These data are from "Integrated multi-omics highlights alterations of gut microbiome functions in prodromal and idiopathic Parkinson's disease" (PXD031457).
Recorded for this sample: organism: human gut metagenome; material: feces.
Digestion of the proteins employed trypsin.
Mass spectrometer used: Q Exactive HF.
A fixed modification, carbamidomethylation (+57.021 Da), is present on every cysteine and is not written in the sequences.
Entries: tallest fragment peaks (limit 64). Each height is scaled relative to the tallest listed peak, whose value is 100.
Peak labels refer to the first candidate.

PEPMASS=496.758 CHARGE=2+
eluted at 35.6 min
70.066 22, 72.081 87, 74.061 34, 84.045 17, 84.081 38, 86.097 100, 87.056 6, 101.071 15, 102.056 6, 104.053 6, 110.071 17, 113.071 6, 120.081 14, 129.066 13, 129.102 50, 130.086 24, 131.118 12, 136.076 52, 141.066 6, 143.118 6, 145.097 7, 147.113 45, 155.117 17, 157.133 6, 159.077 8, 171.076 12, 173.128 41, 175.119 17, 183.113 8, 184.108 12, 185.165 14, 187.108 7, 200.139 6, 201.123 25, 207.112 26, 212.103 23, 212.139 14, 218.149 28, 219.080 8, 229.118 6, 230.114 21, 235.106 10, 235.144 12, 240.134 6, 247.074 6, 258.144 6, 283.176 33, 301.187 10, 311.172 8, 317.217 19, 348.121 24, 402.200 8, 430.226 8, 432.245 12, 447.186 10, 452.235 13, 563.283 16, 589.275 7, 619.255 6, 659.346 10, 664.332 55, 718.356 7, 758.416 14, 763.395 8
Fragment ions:
mz,ion
72.081,imm(V)
74.061,imm(T)
84.081,imm(K-17)
101.071,a2
104.053,imm(M)
129.066,b2
129.102,y1-18
130.086,y1-17
147.113,y1
200.139,y2-18
201.123,y2-17
212.103,b3-18
218.149,y2
230.114,b3
240.134,internal-GTV-18
258.144,internal-GTV
311.172,b4-18
317.217,y3
348.121,internal-TMD
430.226,b5
432.245,y4
452.235,y9-18^2+
563.283,y5
664.332,y6
763.395,y7
Rank 1: AGTVTMDVAK
Reliability: 0.99
Modified residues: none; Theoretical neutral mass: 991.5008 Da; Share of listed intensity explained: 50%; Bond coverage: 8 of 9; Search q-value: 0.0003; Observed mass: 991.501 Da; Residues the ladder does not order: A1-G2